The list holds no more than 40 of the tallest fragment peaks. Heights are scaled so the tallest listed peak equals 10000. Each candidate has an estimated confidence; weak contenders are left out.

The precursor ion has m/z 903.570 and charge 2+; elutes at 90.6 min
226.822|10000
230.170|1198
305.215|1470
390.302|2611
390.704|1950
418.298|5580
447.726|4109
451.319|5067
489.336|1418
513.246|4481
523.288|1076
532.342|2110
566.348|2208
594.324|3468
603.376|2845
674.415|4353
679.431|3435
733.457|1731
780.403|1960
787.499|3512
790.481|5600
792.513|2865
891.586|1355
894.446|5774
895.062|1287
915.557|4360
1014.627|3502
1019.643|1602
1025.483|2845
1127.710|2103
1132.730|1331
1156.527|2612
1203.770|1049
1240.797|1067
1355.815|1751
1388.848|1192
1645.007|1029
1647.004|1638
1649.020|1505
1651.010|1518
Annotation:
mz,ion
451.319,y1+ +K[+304.2071]
566.348,y2+ +D
679.431,y3+ +L
792.513,y4+ +I
891.586,y5+ +V
1019.643,y6+ +Q
1132.730,y7+ +L
1203.770,y8+ +A
1388.848,y10+ +NA
418.298,b1+ +[+304.2071]-I
532.342,b2+ +N
603.376,b3+ +A
674.415,b4+ +A
787.499,b5+ +L
915.557,b6+ +Q
1014.627,b7+ +V
1127.710,b8+ +I
1240.797,b9+ +L
1355.815,b10+ +D
390.302,a1+
895.062,precursor-NH3++
305.215,tag ion
Top candidate: [+304.2071]-INAALQVILDK[+304.2071], 0.99
Chemical formula: C70[13C]14H146N16[15N]4O22; Explained intensity: 51%; Bonds covered: 10 of 10; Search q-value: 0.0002; Organism: Bdellovibrio bacteriovorus

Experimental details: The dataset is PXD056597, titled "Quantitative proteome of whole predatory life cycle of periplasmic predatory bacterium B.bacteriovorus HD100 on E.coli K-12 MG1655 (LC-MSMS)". The sample material stems from Bdellovibrio bacteriovorus HD100. The sample: strain: HD100 and K-12 MG1655; material: cell pellet; genotype: wild type; medium: Ca/HEPES buffer. Proteolysis was carried out with trypsin. Mass spectrometer used: Orbitrap Fusion Lumos.